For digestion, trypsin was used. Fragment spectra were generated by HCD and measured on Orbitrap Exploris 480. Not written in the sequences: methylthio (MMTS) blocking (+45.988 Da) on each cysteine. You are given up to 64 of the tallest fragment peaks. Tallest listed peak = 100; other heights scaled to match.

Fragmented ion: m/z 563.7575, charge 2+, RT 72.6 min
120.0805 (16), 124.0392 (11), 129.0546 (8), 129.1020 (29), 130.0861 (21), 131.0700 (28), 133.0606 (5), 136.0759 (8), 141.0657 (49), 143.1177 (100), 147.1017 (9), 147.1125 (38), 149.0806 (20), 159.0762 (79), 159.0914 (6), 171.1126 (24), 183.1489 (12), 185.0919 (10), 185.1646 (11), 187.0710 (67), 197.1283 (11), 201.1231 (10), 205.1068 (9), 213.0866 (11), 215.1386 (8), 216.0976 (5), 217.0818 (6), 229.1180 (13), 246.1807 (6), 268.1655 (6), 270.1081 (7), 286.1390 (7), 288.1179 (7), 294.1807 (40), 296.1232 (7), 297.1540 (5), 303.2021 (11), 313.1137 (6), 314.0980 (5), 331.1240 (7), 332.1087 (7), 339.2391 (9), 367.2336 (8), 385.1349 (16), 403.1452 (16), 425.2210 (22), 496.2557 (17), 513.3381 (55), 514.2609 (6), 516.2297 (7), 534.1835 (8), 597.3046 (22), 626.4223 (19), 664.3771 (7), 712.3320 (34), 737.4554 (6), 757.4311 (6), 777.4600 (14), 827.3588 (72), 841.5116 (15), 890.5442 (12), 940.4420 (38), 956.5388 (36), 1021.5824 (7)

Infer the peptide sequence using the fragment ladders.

With m/z 563.7575 and charge 2+, the precursor has a neutral mass of 1125.500 Da.

We read the y series from the C-terminus, starting from water plus a proton (19.018):
y1 147.1125: +128.0947 = K
y2 294.1807: +147.0682 = F
y3 425.2210: +131.0403 = M
y4 496.2557: +71.0347 = A
y5 597.3046: +101.0489 = T
y6 712.3320: +115.0274 = D
y7 827.3588: +115.0268 = D
y8 940.4420: +113.0832 = L/I
From the final y ion to the full peptide (MH+): 186.07 = possibly W, or A + D, or E + G (order not shown)

The steps fix <gap 186.07>LDDTAMFK, where a mass stands for residues that they leave open. Mass does not tell L from I, so L stands for either.

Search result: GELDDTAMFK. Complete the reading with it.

Gap 186.07 -> GE (186.064)
The peptide's calculated mass is 1125.501 Da.

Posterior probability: 0.99
Peak labels:
a2 159.0762
y7 827.3588
b2 187.0710
y2 294.1807
y1 147.1125
y8 940.4420
y6 712.3320
y1-18 129.1020
y3 425.2210
y5 597.3046
y1-17 130.0861
y4 496.2557
immonium F 120.0805
int DDTA 403.1452
int DTA 288.1179
int DTA-18 270.1081
int DDT 332.1087
int DDT-18 314.0980